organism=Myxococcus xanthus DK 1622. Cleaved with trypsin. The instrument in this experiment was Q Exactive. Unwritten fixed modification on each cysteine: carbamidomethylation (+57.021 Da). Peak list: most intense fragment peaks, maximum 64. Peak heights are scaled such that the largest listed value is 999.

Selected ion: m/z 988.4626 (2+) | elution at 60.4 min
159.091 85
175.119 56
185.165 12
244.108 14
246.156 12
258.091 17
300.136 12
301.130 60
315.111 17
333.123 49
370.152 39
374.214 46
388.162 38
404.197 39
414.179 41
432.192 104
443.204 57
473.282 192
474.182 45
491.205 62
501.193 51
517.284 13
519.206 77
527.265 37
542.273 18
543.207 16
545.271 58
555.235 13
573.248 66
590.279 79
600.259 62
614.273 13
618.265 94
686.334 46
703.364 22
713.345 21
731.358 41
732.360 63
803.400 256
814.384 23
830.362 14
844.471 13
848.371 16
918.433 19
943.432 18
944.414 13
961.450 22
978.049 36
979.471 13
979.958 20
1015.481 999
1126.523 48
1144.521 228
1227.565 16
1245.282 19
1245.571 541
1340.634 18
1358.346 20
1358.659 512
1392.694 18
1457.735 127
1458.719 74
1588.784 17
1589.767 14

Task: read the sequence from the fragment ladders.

The precursor at m/z 988.4626 with charge 2+ has a neutral mass of 1974.911 Da.

From the C-terminus, the y series, with water plus one proton (19.018) as its origin:
y1 175.119: +156.101 = R
y2 246.156: +71.037 = A
y? 374.214: +128.058 = a gap, perhaps Q, or A + G
y? 473.282: +99.068 = V
y? 732.360: +259.078 = unidentified residues
y? 803.400: +71.040 = A
y? 918.433: +115.033 = D
y? 1015.481: +97.048 = P
y? 1144.521: +129.040 = E
y? 1245.571: +101.050 = T
y? 1358.659: +113.088 = L/I
y? 1457.735: +99.076 = V
y? 1588.784: +131.049 = M
Mass difference, last y ion to MH+: 387.13 = unidentified residues

b ions, from the N-terminus, starting at a proton (1.007):
b2 244.108: +243.101 = a gap, perhaps D + Q, or E + N, or G + W
b3 301.130: +57.022 = G
b4 388.162: +87.032 = S
b5 519.206: +131.044 = M
b6 618.265: +99.059 = V
b7 731.358: +113.093 = L/I
b9 961.450: +230.092 = a gap, perhaps E + T, or M + V

From these steps alone: {243.101}GSMVLTEPDA{259.078}V{128.058}AR. L stands for leucine or isoleucine, which have the same mass.

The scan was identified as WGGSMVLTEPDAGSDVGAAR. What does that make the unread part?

WG accounts for the 243.101 gap (calc. 243.101).
GSD accounts for the 259.078 gap (calc. 259.080).
GA accounts for the 128.058 gap (calc. 128.059).
Calculated mass 1974.911 Da; observed 1974.911 Da.

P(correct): 99%
Ion assignments: [(1015.481, "y11"), (1245.571, "y13"), (1358.659, "y14"), (803.400, "y9"), (1144.521, "y12"), (473.282, "y5"), (1457.735, "y15"), (618.265, "b6"), (159.091, "W immonium"), (590.279, "a6"), (519.206, "b5"), (732.360, "y8"), (600.259, "b6-H2O"), (491.205, "a5"), (301.130, "b3"), (175.119, "y1"), (501.193, "b5-H2O"), (333.123, "internal GGSM"), (1126.523, "y12-H2O"), (374.214, "y4"), (731.358, "b7"), (370.152, "b4-H2O"), (388.162, "b4"), (814.384, "b8-H2O"), (961.450, "b9"), (703.364, "a7"), (713.345, "b7-H2O"), (979.958, "precursor-NH3^2+"), (918.433, "y10"), (1340.634, "y14-H2O"), (943.432, "b9-H2O"), (1588.784, "y16"), (1227.565, "y13-H2O"), (543.207, "internal PDAGSD"), (244.108, "b2"), (979.471, "precursor-H2O^2+"), (246.156, "y2")]